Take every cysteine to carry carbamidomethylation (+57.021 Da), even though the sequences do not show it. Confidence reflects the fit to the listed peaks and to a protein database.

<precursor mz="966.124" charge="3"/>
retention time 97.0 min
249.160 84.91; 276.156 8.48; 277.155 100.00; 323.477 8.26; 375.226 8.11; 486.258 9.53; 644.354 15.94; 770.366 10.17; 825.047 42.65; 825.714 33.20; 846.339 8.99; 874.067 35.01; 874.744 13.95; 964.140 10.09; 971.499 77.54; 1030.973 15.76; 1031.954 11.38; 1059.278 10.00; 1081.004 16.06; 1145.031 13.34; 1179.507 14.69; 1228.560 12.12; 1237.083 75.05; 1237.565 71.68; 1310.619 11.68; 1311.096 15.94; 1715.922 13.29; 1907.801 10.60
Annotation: 276.156 y2, 375.226 y3, 644.354 y6, 971.499 y9, 486.258 y9++, 1030.973 y18++, 1145.031 y20++, 1237.083 y22++, 825.047 y22+++, 1310.619 y23++, 874.067 y23+++, 277.155 b2, 1311.096 b23++, 1228.560 y22-NH3++, 249.160 a2
Call: YLFPSEVELDCEDEAKPETPTAVEK
Est. probability: 90%
PTMs: only the fixed ones
Elemental formula: C127H194N28O47S
Share of listed intensity explained: 69%
Bond coverage: 8 of 24
Protein: Transmembrane protein 128 (Tmem128, Q9CZB9)
Location: 14-38
Species: Mus musculus

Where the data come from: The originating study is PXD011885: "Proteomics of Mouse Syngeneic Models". The sample was obtained from Mus musculus. The proteins underwent trypsin digestion. Fragment spectra were generated by HCD and measured on Q Exactive.